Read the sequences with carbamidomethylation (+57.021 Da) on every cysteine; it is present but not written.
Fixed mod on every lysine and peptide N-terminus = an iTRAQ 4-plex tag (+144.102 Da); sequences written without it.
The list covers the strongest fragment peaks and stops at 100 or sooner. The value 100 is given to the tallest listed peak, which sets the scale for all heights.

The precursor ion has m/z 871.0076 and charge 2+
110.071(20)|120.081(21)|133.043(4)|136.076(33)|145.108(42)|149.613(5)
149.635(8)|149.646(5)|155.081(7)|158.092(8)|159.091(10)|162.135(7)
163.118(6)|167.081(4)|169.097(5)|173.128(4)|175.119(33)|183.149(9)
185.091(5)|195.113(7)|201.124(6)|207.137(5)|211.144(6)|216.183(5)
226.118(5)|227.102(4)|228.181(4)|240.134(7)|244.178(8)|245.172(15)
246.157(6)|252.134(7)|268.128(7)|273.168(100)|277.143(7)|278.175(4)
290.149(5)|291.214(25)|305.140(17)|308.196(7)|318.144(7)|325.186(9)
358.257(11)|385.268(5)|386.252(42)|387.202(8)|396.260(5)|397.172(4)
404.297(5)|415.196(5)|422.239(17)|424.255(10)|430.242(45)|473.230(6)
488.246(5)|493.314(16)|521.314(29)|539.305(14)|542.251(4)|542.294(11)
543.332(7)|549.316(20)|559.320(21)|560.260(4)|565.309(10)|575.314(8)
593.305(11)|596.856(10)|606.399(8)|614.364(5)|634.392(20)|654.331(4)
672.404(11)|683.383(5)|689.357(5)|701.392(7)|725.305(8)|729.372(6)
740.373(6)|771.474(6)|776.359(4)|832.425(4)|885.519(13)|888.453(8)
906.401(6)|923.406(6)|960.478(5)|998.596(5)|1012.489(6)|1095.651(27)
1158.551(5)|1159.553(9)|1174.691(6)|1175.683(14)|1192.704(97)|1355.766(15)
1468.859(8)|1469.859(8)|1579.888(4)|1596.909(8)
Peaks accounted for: 175.12 -> y1 +R; 559.32 -> y5; 672.40 -> y6 +L; 771.47 -> y7 +V; 885.52 -> y8 +N; 998.60 -> y9 +I; 1095.65 -> y10 +P; 1192.70 -> y11 +P; 596.86 -> y11++; 1355.77 -> y12 +Y; 1468.86 -> y13 +I; 273.17 -> b1 +Q; 386.25 -> b2 +I; 549.32 -> b3 +Y; 158.09 -> y1-NH3; 542.29 -> y5-NH3; 1174.69 -> y11-H2O; 1175.68 -> y11-NH3; 245.17 -> a1; 358.26 -> a2; 167.08 -> int(PS-H2O); 173.13 -> int(SL-CO); 183.15 -> int(PI-CO); 185.09 -> int(PS); 195.11 -> int(PP); 201.12 -> int(SL); 211.14 -> int(PI); 308.20 -> int(PPI); 325.19 -> int(PIN); 422.24 -> int(PPIN); 424.26 -> int(PINV); 634.39 -> int(PPINVL); 136.08 -> imm. Y; 145.11 -> intact tag; 1469.86 -> y13 iso1
Candidate: QIYPPINVLPSLSR
Confidence in the match: 99%
PTMs: only the fixed ones
Molecular formula: C78[13C]3H133N20[15N]O21
Intensity explained: 55%
Protein's organism: Mus musculus
Measured neutral mass: 1740.001 Da

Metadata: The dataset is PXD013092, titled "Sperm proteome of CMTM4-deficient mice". The sample was obtained from Mus musculus. Sample conditions: material: sperm; itraq mix: Cmtm4 knockout and wild type. The proteins were cleaved with trypsin. MS/MS acquired on Q Exactive.